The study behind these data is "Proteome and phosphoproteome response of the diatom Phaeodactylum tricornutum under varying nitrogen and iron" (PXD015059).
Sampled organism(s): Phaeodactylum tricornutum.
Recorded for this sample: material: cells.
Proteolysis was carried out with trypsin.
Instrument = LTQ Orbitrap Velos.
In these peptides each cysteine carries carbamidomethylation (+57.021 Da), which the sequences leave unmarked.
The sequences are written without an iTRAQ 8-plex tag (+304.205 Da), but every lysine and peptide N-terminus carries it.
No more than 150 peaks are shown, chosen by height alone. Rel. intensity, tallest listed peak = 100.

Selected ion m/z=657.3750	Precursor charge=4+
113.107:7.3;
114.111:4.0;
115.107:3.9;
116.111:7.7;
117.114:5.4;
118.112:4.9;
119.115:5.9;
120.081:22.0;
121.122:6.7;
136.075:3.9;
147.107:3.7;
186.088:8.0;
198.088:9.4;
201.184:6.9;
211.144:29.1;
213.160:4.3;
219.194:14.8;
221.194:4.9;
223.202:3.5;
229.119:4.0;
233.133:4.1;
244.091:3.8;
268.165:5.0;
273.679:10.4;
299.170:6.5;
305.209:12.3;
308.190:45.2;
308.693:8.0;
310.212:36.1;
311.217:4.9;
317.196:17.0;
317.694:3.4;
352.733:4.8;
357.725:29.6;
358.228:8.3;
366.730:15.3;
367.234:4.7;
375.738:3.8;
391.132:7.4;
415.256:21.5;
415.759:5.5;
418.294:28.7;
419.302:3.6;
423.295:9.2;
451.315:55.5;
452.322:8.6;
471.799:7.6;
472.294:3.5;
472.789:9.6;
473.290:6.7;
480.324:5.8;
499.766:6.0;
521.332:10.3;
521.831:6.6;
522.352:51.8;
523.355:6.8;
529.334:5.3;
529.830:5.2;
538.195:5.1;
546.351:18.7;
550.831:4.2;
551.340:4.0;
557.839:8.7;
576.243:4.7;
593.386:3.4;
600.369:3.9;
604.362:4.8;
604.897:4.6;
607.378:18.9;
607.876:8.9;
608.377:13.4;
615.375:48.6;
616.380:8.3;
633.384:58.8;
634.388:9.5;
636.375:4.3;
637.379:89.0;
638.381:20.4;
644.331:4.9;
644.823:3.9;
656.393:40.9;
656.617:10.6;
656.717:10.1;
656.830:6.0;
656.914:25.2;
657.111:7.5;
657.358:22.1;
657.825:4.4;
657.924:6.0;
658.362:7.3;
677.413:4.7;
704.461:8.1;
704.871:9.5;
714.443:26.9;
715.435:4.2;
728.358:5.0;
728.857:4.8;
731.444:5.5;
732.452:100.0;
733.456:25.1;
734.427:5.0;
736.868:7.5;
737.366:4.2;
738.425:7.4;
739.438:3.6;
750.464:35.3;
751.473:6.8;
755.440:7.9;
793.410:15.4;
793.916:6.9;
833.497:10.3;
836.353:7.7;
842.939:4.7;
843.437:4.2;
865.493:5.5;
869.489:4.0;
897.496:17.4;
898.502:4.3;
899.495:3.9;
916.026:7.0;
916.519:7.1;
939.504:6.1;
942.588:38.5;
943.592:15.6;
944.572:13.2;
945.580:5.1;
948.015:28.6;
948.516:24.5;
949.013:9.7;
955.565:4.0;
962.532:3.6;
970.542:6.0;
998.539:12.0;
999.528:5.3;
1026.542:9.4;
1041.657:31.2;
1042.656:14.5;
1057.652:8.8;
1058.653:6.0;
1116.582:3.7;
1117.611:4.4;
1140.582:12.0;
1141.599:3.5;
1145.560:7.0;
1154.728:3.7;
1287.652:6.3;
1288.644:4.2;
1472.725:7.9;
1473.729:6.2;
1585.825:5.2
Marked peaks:
| m/z | ion |
|---|---|
| 113.107 | tag reporter |
| 114.111 | tag reporter |
| 115.107 | tag reporter |
| 116.111 | tag reporter |
| 117.114 | tag reporter |
| 118.112 | tag reporter |
| 119.115 | tag reporter |
| 121.122 | tag reporter |
| 186.088 | internal GQ |
| 211.144 | internal PL |
| 213.160 | internal LV |
| 229.119 | internal ID |
| 244.091 | internal NE |
| 299.170 | internal IGQ |
| 305.209 | tag ion |
| 310.212 | internal VPL |
| 311.217 | internal VPL iso1 |
| 366.730 | y4-H2O 2+ |
| 367.234 | y4-H2O 2+ iso1 |
| 375.738 | y4 2+ |
| 418.294 | b1 |
| 423.295 | internal PLVI |
| 451.315 | y1 |
| 452.322 | y1 iso1 |
| 522.352 | y2 |
| 523.355 | y2 iso1 |
| 538.195 | internal FNEM[Oxidation] |
| 546.351 | b2 |
| 608.377 | internal PLVIGQ |
| 615.375 | b3-H2O |
| 616.380 | b3-H2O iso1 |
| 633.384 | b3 |
| 634.388 | b3 iso1 |
| 637.379 | y3 |
| 638.381 | y3 iso1 |
| 644.331 | y8 2+ |
| 704.461 | a4 |
| 704.871 | y10-CH4SO 2+ |
| 714.443 | b4-H2O |
| 728.358 | y10-NH3 2+ |
| 728.857 | y10-NH3 2+ iso1 |
| 732.452 | b4 |
| 733.456 | b4 iso1 |
| 736.868 | y10 2+ |
| 737.366 | y10 2+ iso1 |
| 750.464 | y4 |
| 751.473 | y4 iso1 |
| 793.410 | y11 2+ |
| 793.916 | y11 2+ iso1 |
| 833.497 | y5-CH4SO |
| 842.939 | y12 2+ |
| 843.437 | y12 2+ iso1 |
| 897.496 | y5 |
| 898.502 | y5 iso1 |
| 939.504 | y14-NH3 2+ |
| 942.588 | b6 |
| 943.592 | b6 iso1 |
| 948.015 | y14 2+ |
| 948.516 | y14 2+ iso1 |
| 949.013 | y14 2+ iso2 |
| 1026.542 | y6 |
| 1041.657 | b7 |
| 1042.656 | b7 iso1 |
| 1140.582 | y7 |
| 1154.728 | b8 |
| 1287.652 | y8 |
| 1288.644 | y8 iso1 |
| 1472.725 | y10 |
| 1473.729 | y10 iso1 |
| 1585.825 | y11 |
Best hit: IQSVPLVIGQFNEM[Oxidation]IDAK, probability 99%
PTMs: oxidation on M14
Chemical formula: C104[13C]14H196N28[15N]2O34S
Calculated mass: 2625.4661 Da
Explained intensity: 63%
Cleavages seen: 15 of 17
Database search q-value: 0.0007
Species: Phaeodactylum tricornutum
Measured neutral mass: 2625.471 Da